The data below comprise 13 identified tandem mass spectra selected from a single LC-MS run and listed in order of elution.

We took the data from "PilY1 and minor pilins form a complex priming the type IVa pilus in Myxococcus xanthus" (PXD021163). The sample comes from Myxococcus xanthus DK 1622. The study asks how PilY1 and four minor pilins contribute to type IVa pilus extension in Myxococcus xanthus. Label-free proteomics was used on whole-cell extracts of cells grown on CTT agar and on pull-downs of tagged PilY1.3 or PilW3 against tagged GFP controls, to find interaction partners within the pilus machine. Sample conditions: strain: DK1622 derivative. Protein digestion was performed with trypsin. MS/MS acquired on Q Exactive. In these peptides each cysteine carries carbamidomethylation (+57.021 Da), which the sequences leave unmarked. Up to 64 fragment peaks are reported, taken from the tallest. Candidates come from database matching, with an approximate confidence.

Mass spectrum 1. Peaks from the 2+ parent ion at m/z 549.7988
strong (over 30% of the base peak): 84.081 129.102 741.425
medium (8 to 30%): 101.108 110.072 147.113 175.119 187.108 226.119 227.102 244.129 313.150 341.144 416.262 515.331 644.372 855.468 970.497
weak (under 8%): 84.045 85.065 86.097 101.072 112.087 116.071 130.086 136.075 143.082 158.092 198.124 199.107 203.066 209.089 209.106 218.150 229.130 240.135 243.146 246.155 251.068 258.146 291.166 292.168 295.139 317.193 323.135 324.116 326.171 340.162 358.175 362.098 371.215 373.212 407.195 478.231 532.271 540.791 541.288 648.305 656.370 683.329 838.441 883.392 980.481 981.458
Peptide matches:
1. KDNPEVVAAR (confident)
Organism: Myxococcus xanthus
Neutral mass: 1097.583 Da
Peak identities: immonium E-H2O at 84.045, immonium K-NH3 at 84.081, a1 at 101.108, immonium R-NH3 at 112.087, int(AA) at 143.082, y1-NH3 at 158.092, y1 at 175.119, b2-H2O at 226.119, b2-NH3 at 227.102, y2-NH3 at 229.130, b2 at 244.129, y2 at 246.155, y3 at 317.193, int(PEV) at 326.171, b3-H2O at 340.162, b3-NH3 at 341.144, b3 at 358.175, y7++ at 371.215, y4 at 416.262, y5 at 515.331, parent-H2O++ at 540.791, parent-NH3++ at 541.288, y6 at 644.372, b6 at 683.329, y7 at 741.425, y8-NH3 at 838.441, y8 at 855.468, y9 at 970.497

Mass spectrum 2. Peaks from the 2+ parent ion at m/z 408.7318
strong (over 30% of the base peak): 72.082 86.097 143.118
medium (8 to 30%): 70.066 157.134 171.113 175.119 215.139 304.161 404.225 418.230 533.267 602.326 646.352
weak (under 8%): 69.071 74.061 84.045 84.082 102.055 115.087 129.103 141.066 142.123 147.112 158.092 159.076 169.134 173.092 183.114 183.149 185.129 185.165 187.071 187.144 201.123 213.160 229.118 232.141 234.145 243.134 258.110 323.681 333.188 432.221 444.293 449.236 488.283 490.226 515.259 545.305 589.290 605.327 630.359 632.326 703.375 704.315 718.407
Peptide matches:
1. AVLEATGR (confident)
Organism: Myxococcus xanthus
Neutral mass: 815.449 Da
Peak identities: immonium V at 72.082, immonium T at 74.061, immonium E-H2O at 84.045, immonium L/I at 86.097, immonium E at 102.055, int(TG-H2O) at 141.066, a2 at 143.118, y1-NH3 at 158.092, int(TG) at 159.076, b2 at 171.113, int(AT) at 173.092, y1 at 175.119, int(VL-CO) at 185.165, int(VL) at 213.160, int(LE-CO) at 215.139, y2 at 232.141, int(LE) at 243.134, y6++ at 323.681, y3 at 333.188, y4 at 404.225, y5-H2O at 515.259, y5 at 533.267, y6 at 646.352

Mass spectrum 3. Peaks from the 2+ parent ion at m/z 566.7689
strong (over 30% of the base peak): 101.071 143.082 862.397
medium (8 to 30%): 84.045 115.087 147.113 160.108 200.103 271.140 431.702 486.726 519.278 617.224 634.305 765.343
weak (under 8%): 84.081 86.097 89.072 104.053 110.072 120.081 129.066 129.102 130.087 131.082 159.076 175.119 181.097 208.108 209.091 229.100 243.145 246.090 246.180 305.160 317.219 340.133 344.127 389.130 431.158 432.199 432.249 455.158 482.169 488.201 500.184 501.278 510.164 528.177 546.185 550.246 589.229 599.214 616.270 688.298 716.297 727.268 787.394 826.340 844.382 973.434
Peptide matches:
1. AAQPMDSDAVK (confident)
Organism: Myxococcus xanthus
Neutral mass: 1131.523 Da
Peak identities: immonium Q-NH3 at 84.045, immonium K-NH3 at 84.081, immonium Q at 101.071, immonium M at 104.053, a2 at 115.087, y1-H2O at 129.102, y1-NH3 at 130.087, b2 at 143.082, y1 at 147.113, int(AQ) at 200.103, int(PM) at 229.100, a3 at 243.145, y2 at 246.180, b3 at 271.140, y3 at 317.219, int(PMD) at 344.127, int(DSDA) at 389.130, int(PMDS) at 431.158, y8++ at 431.702, y4 at 432.249, y9-H2O++ at 486.726, y5 at 519.278, int(PMDSD) at 546.185, int(PMDSDA) at 617.224, y6 at 634.305, y7 at 765.343, y8-H2O at 844.382, y8 at 862.397, y9-NH3 at 973.434

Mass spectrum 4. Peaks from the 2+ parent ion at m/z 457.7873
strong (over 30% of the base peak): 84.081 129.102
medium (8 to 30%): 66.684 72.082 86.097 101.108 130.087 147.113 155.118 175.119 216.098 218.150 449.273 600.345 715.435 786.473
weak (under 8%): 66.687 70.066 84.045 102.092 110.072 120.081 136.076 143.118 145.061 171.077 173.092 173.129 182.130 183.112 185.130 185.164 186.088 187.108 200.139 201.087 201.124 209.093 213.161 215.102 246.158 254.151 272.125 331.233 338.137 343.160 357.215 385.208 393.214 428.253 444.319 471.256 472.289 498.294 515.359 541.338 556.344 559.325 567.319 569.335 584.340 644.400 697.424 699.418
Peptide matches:
1. KAAEALLAK (confident)
Organism: Myxococcus xanthus
Neutral mass: 913.560 Da
Peak identities: immonium E-H2O at 84.045, immonium K-NH3 at 84.081, immonium L/I at 86.097, a1 at 101.108, y1-H2O at 129.102, y1-NH3 at 130.087, y1 at 147.113, b2-H2O at 182.130, b2-NH3 at 183.112, b2 at 200.139, y2-NH3 at 201.124, y2 at 218.150, b3-NH3 at 254.151, int(AAE) at 272.125, y3 at 331.233, int(AAEA) at 343.160, int(AEAL) at 385.208, y4 at 444.319, parent-NH3++ at 449.273, b5 at 471.256, y5 at 515.359, a6 at 556.344, b6-NH3 at 567.319, b6 at 584.340, y6 at 644.400, b7 at 697.424, y7 at 715.435, y8 at 786.473
Likely co-fragmented peptide: SGAVGAPTVR (2+), giving b2 at 145.061, y1 at 175.119, b3 at 216.098, y4 at 472.289, y6 at 600.345, y7 at 699.418

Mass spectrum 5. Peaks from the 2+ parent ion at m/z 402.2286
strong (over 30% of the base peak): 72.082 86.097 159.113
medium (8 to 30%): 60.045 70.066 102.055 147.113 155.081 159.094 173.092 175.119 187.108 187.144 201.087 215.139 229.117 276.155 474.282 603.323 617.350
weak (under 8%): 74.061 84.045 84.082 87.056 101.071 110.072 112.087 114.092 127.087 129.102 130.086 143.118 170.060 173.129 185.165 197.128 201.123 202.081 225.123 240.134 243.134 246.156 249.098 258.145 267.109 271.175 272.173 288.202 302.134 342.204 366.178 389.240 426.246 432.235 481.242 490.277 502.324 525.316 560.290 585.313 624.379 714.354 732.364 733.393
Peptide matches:
1. SVDLLEK (confident)
Organism: Myxococcus xanthus
Neutral mass: 802.443 Da
Peak identities: a1 at 60.045, immonium V at 72.082, immonium E-H2O at 84.045, immonium K-NH3 at 84.082, immonium L/I at 86.097, immonium E at 102.055, y1-H2O at 129.102, y1-NH3 at 130.086, y1 at 147.113, a2 at 159.113, b2 at 187.108, int(DL-CO) at 201.123, int(LE-CO) at 215.139, int(LE-H2O) at 225.123, int(DL) at 229.117, int(LE) at 243.134, y2-H2O at 258.145, y2 at 276.155, b3 at 302.134, int(DLL) at 342.204, y3 at 389.240, y4 at 502.324, y5 at 617.350

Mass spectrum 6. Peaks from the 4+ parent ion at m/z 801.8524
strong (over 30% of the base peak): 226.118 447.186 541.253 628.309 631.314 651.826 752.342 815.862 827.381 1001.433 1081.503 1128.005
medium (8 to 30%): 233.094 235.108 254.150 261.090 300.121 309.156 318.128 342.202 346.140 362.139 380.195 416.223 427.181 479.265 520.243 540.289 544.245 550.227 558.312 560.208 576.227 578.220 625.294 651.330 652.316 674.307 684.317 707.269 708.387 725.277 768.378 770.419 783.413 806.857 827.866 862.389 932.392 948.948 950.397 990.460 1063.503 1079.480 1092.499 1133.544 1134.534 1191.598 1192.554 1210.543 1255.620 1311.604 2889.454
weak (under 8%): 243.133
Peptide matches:
1. FSETMEPGAPGVGNAEPADHEPSEHGASPSGR (fairly confident)
Organism: Myxococcus xanthus
Neutral mass: 3203.380 Da
Peak identities: int(PGA) at 226.118, int(TM) at 233.094, b2 at 235.108, int(PGV) at 254.150, int(ME) at 261.090, int(SET-H2O) at 300.121, int(SET) at 318.128, b3-H2O at 346.140, int(ETM) at 362.139, int(PGAPG) at 380.195, y4 at 416.223, b4-H2O at 447.186, y11++ at 541.253, y16+++ at 544.245, int(PADHE) at 550.227, b5-H2O at 578.220, y7 at 631.314, y13++ at 674.307, b6-H2O at 707.269, b6 at 725.277, y23+++ at 752.342, y8 at 768.378, y16-H2O++ at 806.857, y16++ at 815.862, y26+++ at 827.381, b9-H2O at 932.392, b9 at 950.397, y20++ at 1001.433, y22++ at 1079.480, y11 at 1081.503, y23++ at 1128.005, y12 at 1210.543

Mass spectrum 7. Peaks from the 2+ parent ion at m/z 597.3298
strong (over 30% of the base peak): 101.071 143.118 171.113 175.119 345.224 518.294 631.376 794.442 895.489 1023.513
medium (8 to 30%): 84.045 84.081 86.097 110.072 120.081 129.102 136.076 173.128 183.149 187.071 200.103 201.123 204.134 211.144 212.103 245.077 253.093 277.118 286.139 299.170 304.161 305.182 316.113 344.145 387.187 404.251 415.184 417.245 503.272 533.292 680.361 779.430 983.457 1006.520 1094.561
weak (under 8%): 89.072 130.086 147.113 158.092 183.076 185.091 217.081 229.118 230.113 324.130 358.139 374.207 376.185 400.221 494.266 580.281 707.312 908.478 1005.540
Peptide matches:
1. VAQTYLTLER (confident)
Organism: Myxococcus xanthus
Neutral mass: 1192.645 Da
Peak identities: immonium E-H2O at 84.045, immonium L/I at 86.097, immonium Q at 101.071, immonium Y at 136.076, a2 at 143.118, y1-NH3 at 158.092, b2 at 171.113, y1 at 175.119, int(AQ) at 200.103, int(QT-H2O) at 212.103, int(QT) at 230.113, b3 at 299.170, y2 at 304.161, b4 at 400.221, y3 at 417.245, y8-H2O++ at 503.272, y4 at 518.294, y5 at 631.376, y6 at 794.442, y7 at 895.489, y8-H2O at 1005.540, y8-NH3 at 1006.520
Likely co-fragmented peptide: VADEVFEVTGK (2+), giving y1 at 147.113, y2 at 204.134, b3 at 286.139, y3 at 305.182, y4 at 404.251, b4 at 415.184, y5 at 533.292, y6 at 680.361, y7 at 779.430, y8 at 908.478

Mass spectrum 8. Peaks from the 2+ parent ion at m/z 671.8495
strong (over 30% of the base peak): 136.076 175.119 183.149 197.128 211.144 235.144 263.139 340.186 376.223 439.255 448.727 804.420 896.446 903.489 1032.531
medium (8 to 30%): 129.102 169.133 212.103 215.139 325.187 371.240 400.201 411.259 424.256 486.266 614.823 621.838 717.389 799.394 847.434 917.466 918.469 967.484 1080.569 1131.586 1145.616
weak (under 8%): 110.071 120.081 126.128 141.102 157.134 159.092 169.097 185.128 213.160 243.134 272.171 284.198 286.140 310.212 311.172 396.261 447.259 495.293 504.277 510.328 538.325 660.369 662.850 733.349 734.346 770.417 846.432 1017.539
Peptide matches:
1. YVLAPPTDDVPR (fairly confident)
Organism: Myxococcus xanthus
Neutral mass: 1341.684 Da
Peak identities: immonium Y at 136.076, int(AP-CO) at 141.102, int(LA-CO) at 157.134, int(AP) at 169.097, y1 at 175.119, int(LA) at 185.128, int(VL) at 213.160, a2 at 235.144, b2 at 263.139, y2 at 272.171, int(VLA) at 284.198, y3 at 371.240, b3 at 376.223, y7++ at 400.201, b4 at 447.259, y8++ at 448.727, y4 at 486.266, parent-H2O++ at 662.850, y7 at 799.394, y8 at 896.446, y9 at 967.484, y10 at 1080.569
Likely co-fragmented peptide: VPLEVSGGVTLDR (2+), giving b2 at 197.128, b3 at 310.212, b4 at 439.255, y4 at 504.277, b5 at 538.325, y6 at 660.369, y7 at 717.389, y8 at 804.420, y9 at 903.489, y10 at 1032.531, y11 at 1145.616

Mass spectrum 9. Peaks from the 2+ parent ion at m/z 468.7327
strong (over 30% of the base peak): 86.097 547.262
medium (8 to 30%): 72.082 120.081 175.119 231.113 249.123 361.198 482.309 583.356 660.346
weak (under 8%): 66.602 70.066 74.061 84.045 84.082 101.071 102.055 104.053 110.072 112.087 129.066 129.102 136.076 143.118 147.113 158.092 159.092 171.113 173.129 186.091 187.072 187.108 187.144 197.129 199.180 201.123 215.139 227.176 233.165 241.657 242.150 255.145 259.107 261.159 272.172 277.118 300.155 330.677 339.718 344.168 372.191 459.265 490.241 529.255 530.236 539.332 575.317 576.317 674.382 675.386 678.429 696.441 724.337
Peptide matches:
1. EFLGEWR (confident)
Organism: Myxococcus xanthus
Neutral mass: 935.451 Da
Peak identities: immonium E-H2O at 84.045, immonium L/I at 86.097, a1 at 102.055, immonium R-NH3 at 112.087, immonium F at 120.081, int(LG-CO) at 143.118, y1-NH3 at 158.092, immonium W at 159.092, int(LG) at 171.113, y1 at 175.119, int(GE) at 187.072, int(FL-CO) at 233.165, a2 at 249.123, b2-H2O at 259.107, int(FL) at 261.159, b2 at 277.118, int(LGE) at 300.155, y5++ at 330.677, y2-NH3 at 344.168, y2 at 361.198, b3-H2O at 372.191, y3 at 490.241, y4-H2O at 529.255, y4-NH3 at 530.236, y4 at 547.262, y5 at 660.346
Likely co-fragmented peptide: AGLLTPLPR (2+), giving b2 at 129.066, b3 at 242.150, y2 at 272.172, y4 at 482.309, y5 at 583.356, y6 at 696.441

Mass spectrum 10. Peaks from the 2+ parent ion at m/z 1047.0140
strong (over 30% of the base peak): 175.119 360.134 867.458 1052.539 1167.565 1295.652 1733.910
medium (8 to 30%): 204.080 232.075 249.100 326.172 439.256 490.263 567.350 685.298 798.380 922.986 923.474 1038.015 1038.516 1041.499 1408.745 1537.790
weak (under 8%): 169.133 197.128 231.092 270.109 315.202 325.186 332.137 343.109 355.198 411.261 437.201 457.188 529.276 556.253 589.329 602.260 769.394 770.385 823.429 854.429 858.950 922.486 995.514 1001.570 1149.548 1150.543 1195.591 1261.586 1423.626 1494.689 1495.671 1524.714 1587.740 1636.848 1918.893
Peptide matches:
1. CAQPVELKDGATSFVSLDR (fairly confident)
Organism: Myxococcus xanthus
Neutral mass: 2092.013 Da
Peak identities: int(PV-CO) at 169.133, y1 at 175.119, int(PV) at 197.128, a2 at 204.080, b2 at 232.075, int(QPV) at 325.186, int(PVE) at 326.172, a3 at 332.137, b3-NH3 at 343.109, b3 at 360.134, int(PVEL) at 439.256, b4 at 457.188, y4 at 490.263, b5 at 556.253, int(PVELK) at 567.350, y5 at 589.329, b6 at 685.298, y14++ at 769.394, a7 at 770.385, b7 at 798.380, y7 at 823.429, y16-NH3++ at 858.950, y16++ at 867.458, y17-H2O++ at 922.486, y17-NH3++ at 922.986, y9 at 995.514, parent-H2O++ at 1038.015, parent-NH3++ at 1038.516, b9 at 1041.499, y10 at 1052.539, y11-H2O at 1149.548, y11-NH3 at 1150.543, y11 at 1167.565, y12 at 1295.652, y13 at 1408.745, y14 at 1537.790, y15 at 1636.848, y16 at 1733.910, b18 at 1918.893

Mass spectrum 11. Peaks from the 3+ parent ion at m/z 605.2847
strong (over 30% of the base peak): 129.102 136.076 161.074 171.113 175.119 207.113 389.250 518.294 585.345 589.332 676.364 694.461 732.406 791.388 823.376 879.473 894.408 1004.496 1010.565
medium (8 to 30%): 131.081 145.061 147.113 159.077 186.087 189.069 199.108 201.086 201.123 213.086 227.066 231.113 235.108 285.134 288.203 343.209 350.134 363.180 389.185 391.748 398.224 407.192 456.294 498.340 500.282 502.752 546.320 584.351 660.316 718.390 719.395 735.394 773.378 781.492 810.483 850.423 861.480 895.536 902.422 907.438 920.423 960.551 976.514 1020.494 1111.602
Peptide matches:
1. LFHFDYAEDSAETIR (confident)
Organism: Myxococcus xanthus
Neutral mass: 1812.832 Da
Peak identities: immonium Y at 136.076, y1 at 175.119, y2 at 288.203, int(DYA) at 350.134, y3 at 389.250, b3 at 398.224, y4-H2O at 500.282, y4 at 518.294, y5 at 589.332, b5 at 660.316, y6 at 676.364, y7-H2O at 773.378, y7 at 791.388, b6 at 823.376, b7 at 894.408, y8-H2O at 902.422, y8 at 920.423
Likely co-fragmented peptide: GSGQFFELPAR (2+), giving b2 at 145.061, y3 at 343.209, y4 at 456.294, y6 at 732.406, y7 at 879.473

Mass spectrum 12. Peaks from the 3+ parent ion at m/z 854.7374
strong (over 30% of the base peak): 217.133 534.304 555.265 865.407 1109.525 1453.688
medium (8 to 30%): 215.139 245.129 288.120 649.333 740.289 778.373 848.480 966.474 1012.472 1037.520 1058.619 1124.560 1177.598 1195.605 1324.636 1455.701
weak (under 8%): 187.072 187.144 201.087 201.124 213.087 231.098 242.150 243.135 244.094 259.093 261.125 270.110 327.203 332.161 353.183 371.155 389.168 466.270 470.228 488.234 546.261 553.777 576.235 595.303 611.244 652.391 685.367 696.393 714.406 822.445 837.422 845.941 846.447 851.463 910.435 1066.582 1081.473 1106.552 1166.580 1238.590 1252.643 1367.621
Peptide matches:
1. TGETVLLHDASAEEPFSEDPYVR (confident)
Organism: Myxococcus xanthus
Neutral mass: 2561.190 Da
Peak identities: int(GE) at 187.072, int(AE) at 201.087, int(TV) at 201.124, int(DP) at 213.087, int(PF-CO) at 217.133, int(ET) at 231.098, int(PF) at 245.129, int(EE) at 259.093, int(PY) at 261.125, b3-H2O at 270.110, b3 at 288.120, int(PFS) at 332.161, b4-H2O at 371.155, b4 at 389.168, b5-H2O at 470.228, b5 at 488.234, y4 at 534.304, y9-H2O++ at 546.261, b11-H2O++ at 553.777, y9++ at 555.265, int(PFSED) at 576.235, y5 at 649.333, b7-H2O at 696.393, b7 at 714.406, y6 at 778.373, b8 at 851.463, y7 at 865.407, b9 at 966.474, y8 at 1012.472, b10 at 1037.520, b11-H2O at 1106.552, y9 at 1109.525, b11 at 1124.560, b12-H2O at 1177.598, b12 at 1195.605, y10 at 1238.590, b13 at 1324.636, y11 at 1367.621, b14 at 1453.688

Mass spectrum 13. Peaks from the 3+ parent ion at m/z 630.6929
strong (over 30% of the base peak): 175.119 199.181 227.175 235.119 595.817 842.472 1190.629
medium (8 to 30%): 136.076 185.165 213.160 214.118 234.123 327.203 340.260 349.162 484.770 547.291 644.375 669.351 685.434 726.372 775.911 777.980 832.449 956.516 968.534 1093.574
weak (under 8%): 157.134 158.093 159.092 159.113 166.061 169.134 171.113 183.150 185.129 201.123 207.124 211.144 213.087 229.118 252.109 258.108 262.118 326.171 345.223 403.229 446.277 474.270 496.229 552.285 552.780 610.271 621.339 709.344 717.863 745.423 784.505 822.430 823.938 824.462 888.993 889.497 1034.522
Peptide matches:
1. LLLVNFPHNPTGALLDR (confident)
Organism: Myxococcus xanthus
Neutral mass: 1889.057 Da
Peak identities: int(AL-CO) at 157.134, y1-NH3 at 158.093, y1 at 175.119, int(AL) at 185.129, int(LV-CO) at 185.165, a2 at 199.181, int(LD-CO) at 201.123, int(PH-CO) at 207.124, int(LV) at 213.160, int(VN) at 214.118, b2 at 227.175, int(LD) at 229.118, int(NF-CO) at 234.123, int(PH) at 235.119, int(HN) at 252.109, int(NF) at 262.118, int(LVN) at 327.203, b3 at 340.260, int(PHN) at 349.162, y3 at 403.229, int(LVNF) at 474.270, int(NFPH) at 496.229, y10++ at 547.291, y11++ at 595.817, y6 at 644.375, y12++ at 669.351, y13-NH3++ at 717.863, y13++ at 726.372, y7 at 745.423, y14++ at 775.911, y15-NH3++ at 823.938, y8-H2O at 824.462, y15++ at 832.449, y8 at 842.472, y16++ at 888.993, y16++ isotope at 889.497, y9 at 956.516, y10 at 1093.574, y11 at 1190.629